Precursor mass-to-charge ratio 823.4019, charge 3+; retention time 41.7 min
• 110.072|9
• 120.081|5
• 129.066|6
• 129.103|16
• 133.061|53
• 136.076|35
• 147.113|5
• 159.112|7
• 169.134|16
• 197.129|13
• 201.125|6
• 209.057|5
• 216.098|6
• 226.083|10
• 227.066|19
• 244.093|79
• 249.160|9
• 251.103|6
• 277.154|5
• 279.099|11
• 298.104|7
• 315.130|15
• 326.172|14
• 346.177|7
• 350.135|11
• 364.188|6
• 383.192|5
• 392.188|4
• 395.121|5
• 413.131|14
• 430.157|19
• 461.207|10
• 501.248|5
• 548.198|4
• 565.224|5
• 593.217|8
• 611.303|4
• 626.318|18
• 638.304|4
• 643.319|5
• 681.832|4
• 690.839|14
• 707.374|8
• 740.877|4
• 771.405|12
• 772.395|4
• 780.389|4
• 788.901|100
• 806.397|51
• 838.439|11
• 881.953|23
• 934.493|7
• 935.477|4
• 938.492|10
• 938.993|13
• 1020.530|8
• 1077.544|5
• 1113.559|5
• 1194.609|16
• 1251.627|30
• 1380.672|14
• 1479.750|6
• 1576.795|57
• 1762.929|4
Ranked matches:
- DQADYISVPVEGPYKPAHYRY, probability 99%
Chemical formula: C114H162N28O34
Mass error: +1.2 ppm
Explained intensity: 80%
Bond coverage: 15 of 20
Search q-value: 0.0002
Precursor neutral mass: 2467.184 Da
Matched peaks:
| m/z | ion |
|---|---|
| 501.248 | y3 |
| 638.304 | y4 |
| 806.397 | y6 |
| 934.493 | y7 |
| 1194.609 | y9 |
| 1251.627 | y10 |
| 626.318 | y10²⁺ |
| 1380.672 | y11 |
| 690.839 | y11²⁺ |
| 1479.750 | y12 |
| 1576.795 | y13 |
| 788.901 | y13²⁺ |
| 838.439 | y14²⁺ |
| 881.953 | y15²⁺ |
| 938.492 | y16²⁺ |
| 1077.544 | y18²⁺ |
| 244.093 | b2 |
| 315.130 | b3 |
| 430.157 | b4 |
| 593.217 | b5 |
| 681.832 | y11-H2O²⁺ |
| 780.389 | y13-NH3²⁺ |
| 226.083 | b2-H2O |
| 227.066 | b2-NH3 |
| 298.104 | b3-NH3 |
| 413.131 | b4-NH3 |
| 216.098 | a2 |
| 565.224 | a5 |
| 169.134 | int(VP-CO) |
| 197.129 | int(VP) |
| 201.125 | int(IS) |
| 249.160 | int(YI-CO) |
| 251.103 | int(DY-CO) |
| 277.154 | int(YI) |
| 279.099 | int(DY) |
| 326.172 | int(PVE) |
| 346.177 | int(YIS-H2O) |
| 350.135 | int(ADY) |
| 364.188 | int(YIS) |
| 383.192 | int(PVEG) |
| 110.072 | imm H |
| 136.076 | imm Y |
| 938.993 | y16²⁺ 13C |

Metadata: Digested with trypsin. How were the ions fragmented? By HCD.